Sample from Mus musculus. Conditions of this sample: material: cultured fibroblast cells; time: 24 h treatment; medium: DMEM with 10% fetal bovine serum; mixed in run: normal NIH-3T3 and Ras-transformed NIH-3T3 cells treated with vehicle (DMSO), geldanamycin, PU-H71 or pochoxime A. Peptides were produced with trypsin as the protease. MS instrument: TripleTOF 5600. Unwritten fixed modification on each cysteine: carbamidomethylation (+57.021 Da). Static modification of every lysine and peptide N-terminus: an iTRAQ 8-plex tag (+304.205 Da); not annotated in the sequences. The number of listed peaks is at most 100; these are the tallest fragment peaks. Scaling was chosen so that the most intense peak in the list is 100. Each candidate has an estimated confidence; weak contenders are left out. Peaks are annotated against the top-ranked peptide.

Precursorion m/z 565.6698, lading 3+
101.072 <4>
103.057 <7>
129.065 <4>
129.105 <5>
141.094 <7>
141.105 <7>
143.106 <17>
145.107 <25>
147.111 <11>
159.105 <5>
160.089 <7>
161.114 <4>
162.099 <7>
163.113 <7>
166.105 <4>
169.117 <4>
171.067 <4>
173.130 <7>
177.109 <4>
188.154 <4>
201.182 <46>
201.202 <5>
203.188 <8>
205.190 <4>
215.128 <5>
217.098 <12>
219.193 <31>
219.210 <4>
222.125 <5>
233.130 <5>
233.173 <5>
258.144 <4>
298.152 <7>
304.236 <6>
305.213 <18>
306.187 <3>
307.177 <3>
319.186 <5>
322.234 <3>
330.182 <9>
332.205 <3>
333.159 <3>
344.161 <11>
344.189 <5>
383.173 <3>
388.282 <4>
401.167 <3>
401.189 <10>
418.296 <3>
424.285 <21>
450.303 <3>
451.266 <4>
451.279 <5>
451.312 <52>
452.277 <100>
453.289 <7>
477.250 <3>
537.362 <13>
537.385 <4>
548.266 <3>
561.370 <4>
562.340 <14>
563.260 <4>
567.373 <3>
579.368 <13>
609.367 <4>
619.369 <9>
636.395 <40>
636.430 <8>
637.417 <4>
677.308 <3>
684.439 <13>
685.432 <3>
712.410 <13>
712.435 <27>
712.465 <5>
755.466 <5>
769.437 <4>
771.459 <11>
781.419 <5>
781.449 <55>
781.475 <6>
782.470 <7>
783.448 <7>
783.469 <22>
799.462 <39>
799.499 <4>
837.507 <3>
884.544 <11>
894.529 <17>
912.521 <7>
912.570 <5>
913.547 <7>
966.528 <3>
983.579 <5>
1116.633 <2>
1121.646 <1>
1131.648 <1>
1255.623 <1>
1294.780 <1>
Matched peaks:
- imm. Q, 101.072
- cleaved tag, 305.213
- a1, 424.285
- y1, 451.312
- b1, 452.277
- a2, 537.362
- y2-17, 562.340
- y2, 579.368
- y3-17, 619.369
- y3, 636.395
- a3, 684.439
- b3, 712.435
- b4-18, 781.449
- y4, 783.469
- b4, 799.462
- b5-18, 894.529
- y6, 983.579
- b7, 1116.633
Sequence: FLFSLFGQK 0.99
Modifications: only the fixed ones
Intensity explained: 47%
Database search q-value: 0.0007
Protein's organism: Mus musculus